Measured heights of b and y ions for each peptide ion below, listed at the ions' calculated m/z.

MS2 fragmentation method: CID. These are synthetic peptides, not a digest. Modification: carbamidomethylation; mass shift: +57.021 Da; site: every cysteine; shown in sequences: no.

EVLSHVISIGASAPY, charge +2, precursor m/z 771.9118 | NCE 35
279.134 100 y2
350.171 11 y3
437.203 5 y4
508.240 4 y5
553.814 2 b11^2
565.262 74 y6
566.293 18 b5
597.330 1 b12^2
632.848 4 b13^2
657.856 3 y13^2
665.362 10 b6
678.346 11 y7
681.375 20 b14^2
707.390 2 y14^2
778.446 19 b7
865.478 11 b8
878.462 3 y9
977.530 2 y10
978.562 84 b9
1035.583 8 b10
1106.620 25 b11
1193.652 17 b12
1201.621 1 y12
1264.690 99 b13

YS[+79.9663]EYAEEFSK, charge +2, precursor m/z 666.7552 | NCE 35
234.145 10 y2
331.069 12 b2
381.213 29 y3
437.203 1 y7^2
460.112 8 b3
501.724 4 y8^2
510.256 64 y4
585.224 1 y9^2
623.175 23 b4
639.298 61 y5
694.212 5 b5
710.336 78 y6
823.255 6 b6
873.399 63 y7
952.297 7 b7
1002.441 41 y8
1099.366 100 b8
1169.440 7 y9
1186.398 1 b9

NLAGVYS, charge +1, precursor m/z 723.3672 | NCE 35
228.134 5 b2
269.113 4 y2
299.171 7 b3
356.193 15 b4
425.203 4 y4
455.261 100 b5
496.240 16 y5
609.324 2 y6
618.325 67 b6

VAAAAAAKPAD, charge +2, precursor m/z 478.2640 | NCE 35
171.113 12 b2
242.150 17 b3
302.135 43 y3
313.187 28 b4
322.174 1 y7^2
376.227 4 b9^2
384.224 51 b5
393.211 12 y9^2
411.745 7 b10^2
428.730 6 y10^2
430.230 100 y4
455.261 56 b6
501.267 70 y5
526.298 50 b7
572.304 92 y6
643.341 67 y7
654.393 38 b8
714.378 23 y8
785.415 37 y9
822.483 14 b10
856.452 2 y10

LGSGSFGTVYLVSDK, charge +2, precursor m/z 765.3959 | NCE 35
262.140 2 y2
315.166 2 b4
349.172 33 y3
402.198 4 b5
448.240 20 y4
549.267 11 b6
561.324 17 y5
564.800 1 y10^2
608.316 2 y11^2
680.343 10 y13^2
707.336 2 b8
708.854 6 y14^2
724.388 47 y6
806.404 8 b9
823.456 19 y7
924.504 19 y8
969.468 4 b10
981.525 100 y9
1082.552 5 b11
1128.594 43 y10
1181.620 18 b12
1215.626 13 y11
1268.652 5 b13
1272.647 10 y12
1359.679 4 y13
1383.679 6 b14

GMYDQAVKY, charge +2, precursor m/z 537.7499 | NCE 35
182.081 23 y1
189.069 4 b2
310.176 77 y2
352.133 3 b3
409.245 7 y3
443.719 23 y7^2
447.213 10 b8^2
467.159 4 b4
480.282 5 y4
595.218 4 b5
608.340 4 y5
666.255 6 b6
723.367 13 y6
765.324 100 b7
886.430 27 y7
893.419 58 b8

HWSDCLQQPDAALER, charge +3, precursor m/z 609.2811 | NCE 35
304.162 4 y2
343.621 2 b5^2
386.203 55 y7^2
400.163 34 b6^2
417.246 6 y3
450.233 15 y8^2
464.193 42 b7^2
488.283 6 y4
514.262 13 y9^2
526.204 2 b4
528.222 81 b8^2
559.320 4 y5
570.804 2 y10^2
576.748 3 b9^2
669.780 4 b11^2
674.347 4 y6
686.235 20 b5
705.299 5 b12^2
761.841 5 b13^2
771.400 100 y7
799.319 22 b6
826.362 3 b14^2
899.458 21 y8
927.378 13 b7
1027.517 3 y9
1055.436 17 b8

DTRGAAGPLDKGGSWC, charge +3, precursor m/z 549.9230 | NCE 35
179.048 18 y1
315.154 1 b7^2
363.680 13 b8^2
365.128 11 y2
373.183 1 b3
405.166 1 y7^2
420.222 18 b9^2
452.160 4 y3
477.736 10 b10^2
501.242 7 b5
509.181 3 y4
510.234 15 y9^2
538.745 10 y10^2
541.783 4 b11^2
566.203 10 y5
570.294 4 b12^2
572.279 12 b6
574.264 3 y11^2
598.805 8 b13^2
629.300 17 b7
642.321 35 b14^2
694.298 7 y6
716.344 2 y14^2
726.353 25 b8
735.360 100 b15^2
809.325 21 y7
839.437 7 b9
922.409 3 y8
954.464 8 b10

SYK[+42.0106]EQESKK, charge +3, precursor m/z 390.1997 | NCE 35
147.113 1 y1
181.624 1 y3^2
251.103 8 b2
275.208 1 y2
310.174 3 y5^2
339.658 1 b5^2
362.240 4 y3
374.695 7 y6^2
421.208 3 b3
459.748 100 y7^2
491.282 3 y4
511.743 1 b8^2
541.280 12 y8^2
550.251 3 b4

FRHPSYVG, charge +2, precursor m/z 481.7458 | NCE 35
175.108 4 y2
304.177 8 b2
313.164 2 b5^2
338.171 2 y3
394.696 22 b6^2
425.203 1 y4
441.236 12 b3
444.230 100 b7^2
522.256 9 y5
538.288 1 b4
625.320 5 b5
659.315 3 y6
788.384 13 b6

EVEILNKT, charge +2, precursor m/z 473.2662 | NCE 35
229.118 19 b2
248.160 41 y2
358.161 11 b3
359.211 15 y6^2
362.203 96 y3
413.737 100 b7^2
584.329 7 b5
588.372 44 y5
698.372 33 b6
717.414 41 y6
826.467 19 b7

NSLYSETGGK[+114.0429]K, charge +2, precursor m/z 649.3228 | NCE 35
202.082 6 b2
315.166 48 b3
389.251 4 y2
446.272 8 y3
478.230 12 b4
492.243 6 y8^2
503.294 24 y4
548.785 39 y9^2
565.262 3 b5
592.301 31 y10^2
604.341 31 y5
694.304 3 b6
733.384 23 y6
795.352 3 b7
820.416 100 y7
852.373 1 b8
983.479 92 y8
1096.563 15 y9
1151.533 8 b10

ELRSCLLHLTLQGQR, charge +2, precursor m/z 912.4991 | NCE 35
360.199 29 y3
399.235 14 b3
486.267 14 b4
488.258 29 y4
561.808 29 b9^2
601.342 29 y5
612.332 29 b10^2
668.874 29 b11^2
669.869 29 y11^2
702.389 57 y6
713.385 29 y12^2
732.903 14 b12^2
759.382 29 b6
761.414 43 b13^2
815.473 57 y7
825.443 43 b14^2
847.978 100 y14^2
872.466 86 b7
952.532 86 y8
1009.525 43 b8
1065.616 43 y9
1122.609 29 b9
1178.700 14 y10
1338.731 29 y11
1425.763 29 y12
1649.879 14 b14

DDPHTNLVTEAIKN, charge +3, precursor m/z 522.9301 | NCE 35
187.624 2 y3^2
231.061 6 b2
233.090 2 b4^2
261.156 8 y2
287.663 1 y5^2
328.114 1 b3
338.187 32 y6^2
340.635 2 b6^2
374.240 17 y3
387.721 8 y7^2
397.177 9 b7^2
444.263 4 y8^2
445.277 22 y4
446.712 100 b8^2
465.173 5 b4
497.235 24 b9^2
501.285 7 y9^2
551.809 2 y10^2
561.757 11 b10^2
566.221 2 b5
574.320 16 y5
597.275 41 b11^2
620.338 11 y11^2
653.817 27 b12^2
668.865 11 y12^2
675.367 69 y6
680.263 3 b6
717.865 96 b13^2
726.378 6 y13^2
774.436 3 y7
793.348 17 b7
892.416 18 b8
993.464 2 b9
1306.627 7 b12